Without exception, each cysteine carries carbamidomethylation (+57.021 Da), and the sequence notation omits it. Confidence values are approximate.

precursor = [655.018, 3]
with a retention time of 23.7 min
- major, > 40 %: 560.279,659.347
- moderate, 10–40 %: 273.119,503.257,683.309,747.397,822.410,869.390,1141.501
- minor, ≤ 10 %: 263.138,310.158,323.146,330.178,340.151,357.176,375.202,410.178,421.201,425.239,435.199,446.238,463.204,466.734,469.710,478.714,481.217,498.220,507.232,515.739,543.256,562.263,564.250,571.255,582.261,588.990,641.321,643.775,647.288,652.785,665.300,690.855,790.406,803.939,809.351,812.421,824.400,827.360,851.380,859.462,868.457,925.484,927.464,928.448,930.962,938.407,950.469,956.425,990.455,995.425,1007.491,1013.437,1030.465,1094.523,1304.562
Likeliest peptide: LNELIVK[+226.0776]HTGQSIER (40%)
Assignments: b3-NH3 (340.15) | b3 (357.18) | y9²⁺ (641.32) | y10²⁺ (690.86) | y11²⁺ (747.40) | y7 (790.41) | y12²⁺ (803.94) | y13-H2O²⁺ (859.46) | y13²⁺ (868.46) | y14²⁺ (925.48) | y8 (927.46)

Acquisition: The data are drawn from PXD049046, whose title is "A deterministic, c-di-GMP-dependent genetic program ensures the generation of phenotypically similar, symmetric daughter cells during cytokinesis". Source species: Myxococcus xanthus. Experimental condition: material: cells; treatment: biotin 100 µM and cephalexin 35 µg/ml; time: 4 h; medium: 1% CTT liquid medium; extract: streptavidin enrichment of biotinylated proteins, on-bead tryptic digest. Digestion: trypsin. Recorded with HCD fragmentation (instrument: Orbitrap Exploris 480).